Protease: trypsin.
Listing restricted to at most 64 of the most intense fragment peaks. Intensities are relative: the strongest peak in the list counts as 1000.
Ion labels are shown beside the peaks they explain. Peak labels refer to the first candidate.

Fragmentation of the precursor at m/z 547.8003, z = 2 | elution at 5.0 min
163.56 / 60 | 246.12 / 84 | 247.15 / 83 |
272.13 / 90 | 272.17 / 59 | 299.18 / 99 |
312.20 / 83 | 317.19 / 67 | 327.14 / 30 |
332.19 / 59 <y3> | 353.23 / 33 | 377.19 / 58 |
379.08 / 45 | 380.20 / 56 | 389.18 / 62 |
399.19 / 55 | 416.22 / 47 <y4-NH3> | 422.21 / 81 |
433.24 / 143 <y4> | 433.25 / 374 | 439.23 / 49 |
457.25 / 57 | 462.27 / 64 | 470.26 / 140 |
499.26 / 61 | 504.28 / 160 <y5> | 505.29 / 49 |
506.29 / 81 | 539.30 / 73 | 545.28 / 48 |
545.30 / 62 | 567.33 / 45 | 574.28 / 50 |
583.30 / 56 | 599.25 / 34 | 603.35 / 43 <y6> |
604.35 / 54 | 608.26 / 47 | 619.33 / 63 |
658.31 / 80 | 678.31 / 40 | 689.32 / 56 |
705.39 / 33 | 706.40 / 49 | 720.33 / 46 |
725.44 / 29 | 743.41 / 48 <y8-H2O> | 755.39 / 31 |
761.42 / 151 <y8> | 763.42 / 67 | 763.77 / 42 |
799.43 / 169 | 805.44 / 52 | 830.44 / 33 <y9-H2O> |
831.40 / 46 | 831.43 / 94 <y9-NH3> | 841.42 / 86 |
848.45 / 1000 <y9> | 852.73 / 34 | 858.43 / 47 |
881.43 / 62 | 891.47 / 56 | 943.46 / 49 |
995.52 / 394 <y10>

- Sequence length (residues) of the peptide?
  Residue count: 11.

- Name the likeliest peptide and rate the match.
  VFSGTVATGQK, very high, 99%

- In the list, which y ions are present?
  y3, y4, y5, y6, y8, y9 and y10.

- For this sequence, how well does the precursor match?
  The calculated m/z equals 547.7957; accordingly, the error equals +8.5 ppm.